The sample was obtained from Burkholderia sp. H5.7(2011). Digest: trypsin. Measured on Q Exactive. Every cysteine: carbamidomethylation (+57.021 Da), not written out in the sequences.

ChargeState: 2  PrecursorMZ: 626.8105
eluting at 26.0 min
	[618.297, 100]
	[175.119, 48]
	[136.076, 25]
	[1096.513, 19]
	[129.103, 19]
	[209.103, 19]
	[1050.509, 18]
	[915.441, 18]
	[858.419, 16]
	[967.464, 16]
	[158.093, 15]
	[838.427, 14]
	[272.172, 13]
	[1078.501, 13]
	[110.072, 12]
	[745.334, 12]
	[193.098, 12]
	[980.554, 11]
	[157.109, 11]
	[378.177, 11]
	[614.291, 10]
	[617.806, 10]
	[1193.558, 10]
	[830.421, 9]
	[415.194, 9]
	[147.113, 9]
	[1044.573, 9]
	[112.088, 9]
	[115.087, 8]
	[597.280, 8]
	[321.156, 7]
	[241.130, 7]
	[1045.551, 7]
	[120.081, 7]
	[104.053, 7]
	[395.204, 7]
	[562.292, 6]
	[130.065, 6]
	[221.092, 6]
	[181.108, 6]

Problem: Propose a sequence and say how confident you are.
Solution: REEAQMLGYR
P(correct): 0.99

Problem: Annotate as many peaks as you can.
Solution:
618.297,p-NH3++
175.119,y1
136.076,immonium Y
1096.513,y9
1050.509,a9
915.441,b8
858.419,b7
967.464,y8
158.093,y1-NH3
838.427,y7
1078.501,b9
745.334,b6
193.098,int GY-CO
157.109,y1-H2O
378.177,y3-NH3
614.291,b5
617.806,p-H2O++
830.421,a7
415.194,b3
112.088,immonium R-NH3
321.156,y2-NH3
104.053,immonium M
395.204,y3
221.092,int GY

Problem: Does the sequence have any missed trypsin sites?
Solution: Yes; the enzyme missed 1, after R1.